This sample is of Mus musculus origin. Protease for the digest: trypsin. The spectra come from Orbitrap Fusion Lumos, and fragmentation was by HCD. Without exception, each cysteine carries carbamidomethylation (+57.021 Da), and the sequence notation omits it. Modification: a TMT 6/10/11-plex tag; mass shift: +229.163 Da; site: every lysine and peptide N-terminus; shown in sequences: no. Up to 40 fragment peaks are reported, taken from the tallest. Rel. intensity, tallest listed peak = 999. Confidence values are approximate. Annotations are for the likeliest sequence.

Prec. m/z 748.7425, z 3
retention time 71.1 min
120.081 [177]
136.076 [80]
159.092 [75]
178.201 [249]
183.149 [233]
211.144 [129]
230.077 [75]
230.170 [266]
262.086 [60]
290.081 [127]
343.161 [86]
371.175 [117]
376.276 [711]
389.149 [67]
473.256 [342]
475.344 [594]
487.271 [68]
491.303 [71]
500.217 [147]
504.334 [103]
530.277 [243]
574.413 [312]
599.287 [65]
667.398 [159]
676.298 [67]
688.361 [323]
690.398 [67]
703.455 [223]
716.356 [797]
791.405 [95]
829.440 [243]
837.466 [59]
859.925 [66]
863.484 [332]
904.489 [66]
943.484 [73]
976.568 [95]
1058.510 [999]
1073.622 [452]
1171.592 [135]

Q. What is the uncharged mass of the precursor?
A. Take the m/z, subtract 1.00728, multiply what remains by 3, and you get 2243.206 Da.

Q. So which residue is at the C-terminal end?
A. K (lysine).

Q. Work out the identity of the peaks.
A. {"376.276": "y1", "475.344": "y2", "574.413": "y3", "703.455": "y4", "863.484": "y5", "976.568": "y6", "1073.622": "y7", "473.256": "b3", "530.277": "b4", "716.356": "b5", "829.440": "b6", "943.484": "b7", "1058.510": "b8", "1171.592": "b9", "688.361": "a5", "183.149": "internal IP-28", "211.144": "internal IP", "230.077": "internal ND", "262.086": "internal CE-28", "290.081": "internal CE", "343.161": "internal IND", "371.175": "internal PLC", "389.149": "internal CEV", "500.217": "internal PLCE", "599.287": "internal PLCEV", "159.092": "imm(W)", "230.170": "tag ion"}

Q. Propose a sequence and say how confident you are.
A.
  GADGWINDIPLCEVVK (prob. 99%)

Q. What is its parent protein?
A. Complement factor H (Cfh, P06909), residues 130 to 145.

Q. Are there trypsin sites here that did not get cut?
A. No, none.